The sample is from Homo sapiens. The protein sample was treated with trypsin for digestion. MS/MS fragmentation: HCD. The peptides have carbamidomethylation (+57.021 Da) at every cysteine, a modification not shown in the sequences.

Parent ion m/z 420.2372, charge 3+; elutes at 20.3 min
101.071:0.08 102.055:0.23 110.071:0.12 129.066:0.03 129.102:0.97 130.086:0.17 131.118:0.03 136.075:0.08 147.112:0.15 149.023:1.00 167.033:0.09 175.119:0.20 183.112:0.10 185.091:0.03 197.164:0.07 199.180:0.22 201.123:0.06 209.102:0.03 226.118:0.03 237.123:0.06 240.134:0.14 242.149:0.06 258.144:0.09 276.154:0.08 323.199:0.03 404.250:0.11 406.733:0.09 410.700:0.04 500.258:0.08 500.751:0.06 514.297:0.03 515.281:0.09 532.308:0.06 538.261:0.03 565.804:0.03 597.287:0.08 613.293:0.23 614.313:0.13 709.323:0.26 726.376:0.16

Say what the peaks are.
147.112 -> y1; 276.154 -> y2; 404.250 -> y3; 532.308 -> y4; 323.199 -> y5^2+; 565.804 -> y9^2+; 614.313 -> b5; 129.102 -> y1-18; 130.086 -> y1-17; 258.144 -> y2-18; 514.297 -> y4-18; 515.281 -> y4-17; 500.258 -> y8-18^2+; 500.751 -> y8-17^2+; 597.287 -> b5-17; 101.071 -> immonium Q; 102.055 -> immonium E

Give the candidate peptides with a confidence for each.
KLQEDLQKEK 99%

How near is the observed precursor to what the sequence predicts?
The calculated m/z is 420.2382, so the error is -2.5 ppm.

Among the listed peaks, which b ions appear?
b5.